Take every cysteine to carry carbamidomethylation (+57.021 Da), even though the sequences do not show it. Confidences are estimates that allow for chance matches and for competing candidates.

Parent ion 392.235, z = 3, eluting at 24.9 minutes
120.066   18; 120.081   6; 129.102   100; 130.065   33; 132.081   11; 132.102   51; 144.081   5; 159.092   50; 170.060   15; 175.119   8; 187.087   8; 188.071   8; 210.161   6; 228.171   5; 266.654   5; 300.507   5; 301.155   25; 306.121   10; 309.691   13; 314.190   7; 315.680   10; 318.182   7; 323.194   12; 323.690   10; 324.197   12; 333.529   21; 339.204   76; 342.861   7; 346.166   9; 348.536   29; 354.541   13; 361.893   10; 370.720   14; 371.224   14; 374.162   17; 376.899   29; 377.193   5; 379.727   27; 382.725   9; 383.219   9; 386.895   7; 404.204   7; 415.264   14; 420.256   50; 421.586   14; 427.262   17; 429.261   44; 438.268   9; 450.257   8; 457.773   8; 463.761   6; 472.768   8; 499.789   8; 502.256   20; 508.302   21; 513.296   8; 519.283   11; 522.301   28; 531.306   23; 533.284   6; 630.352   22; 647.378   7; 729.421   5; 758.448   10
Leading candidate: RCGKKKVWL
Confidence in the match: secure
Close rivals: none
Mods: only the fixed ones | Elemental formula: C53H91N17O11S | Calculated monoisotopic mass: 1173.6805 Da | Share of listed intensity explained: 34% | Bonds covered: 6 of 8 | Protein's organism: Trichoplusia ni | Measured neutral mass: 1173.683 Da | Specificity: one end was not made by the enzyme
Identified fragments: 132.10 is y1 | 420.26 is b7-H2O(2+) | 159.09 is immonium W | 429.26 is b7(2+) | 522.30 is b8(2+) | 379.73 is b6(2+) | 630.35 is b5 | 502.26 is b4 | 374.16 is b3 | 370.72 is b6-H2O(2+) | 758.45 is b6 | 315.68 is b5(2+) | 346.17 is a3 | 513.30 is b8-H2O(2+) | 318.18 is y2

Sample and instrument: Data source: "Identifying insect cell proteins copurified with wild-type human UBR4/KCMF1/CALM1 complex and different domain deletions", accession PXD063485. Species sampled: Trichoplusia ni. Sample details: strain: High Five cells; material: purified recombinant human UBR4/KCMF1/CALM1 complex with copurified insect proteins; extract: HisTrap affinity and size-exclusion purification. Cleaved with Asp-N. Fragment spectra were generated by HCD and measured on Orbitrap Exploris 480.